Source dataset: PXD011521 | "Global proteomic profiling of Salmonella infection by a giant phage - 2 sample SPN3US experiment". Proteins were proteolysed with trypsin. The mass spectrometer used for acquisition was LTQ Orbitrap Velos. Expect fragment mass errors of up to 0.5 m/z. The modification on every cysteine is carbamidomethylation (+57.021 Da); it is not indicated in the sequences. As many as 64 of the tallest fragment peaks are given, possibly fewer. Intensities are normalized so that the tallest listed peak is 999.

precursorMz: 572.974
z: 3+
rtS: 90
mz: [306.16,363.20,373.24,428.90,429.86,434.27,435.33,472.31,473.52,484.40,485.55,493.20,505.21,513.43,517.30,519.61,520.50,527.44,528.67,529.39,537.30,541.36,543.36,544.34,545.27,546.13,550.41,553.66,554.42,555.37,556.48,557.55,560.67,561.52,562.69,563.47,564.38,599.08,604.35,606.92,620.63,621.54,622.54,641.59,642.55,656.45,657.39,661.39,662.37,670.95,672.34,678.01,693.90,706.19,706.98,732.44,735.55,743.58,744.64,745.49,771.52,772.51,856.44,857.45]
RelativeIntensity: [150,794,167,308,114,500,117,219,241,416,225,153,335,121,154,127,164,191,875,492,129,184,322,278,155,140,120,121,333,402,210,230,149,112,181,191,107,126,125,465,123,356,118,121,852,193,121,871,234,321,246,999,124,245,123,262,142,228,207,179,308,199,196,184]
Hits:
1. VEQALMVTIAGVAAGMR, 99%
PTMs: none
Bond coverage: 10 of 16
Measured neutral mass: 1715.900 Da
Fragment assignments: 678.01 -> b14++, 528.67 -> b10++, 661.39 -> y7, 642.55 -> b13++, 363.20 -> y3, 434.27 -> y4, 606.92 -> b12++, 484.40 -> b9-H2O++, 505.21 -> y5, 771.52 -> b7, 732.44 -> y8, 672.34 -> b6, 662.37 -> y7 13C, 557.55 -> b11++, 772.51 -> b7 13C, 541.36 -> b5, 306.16 -> y2, 604.35 -> y6, 435.33 -> y4 13C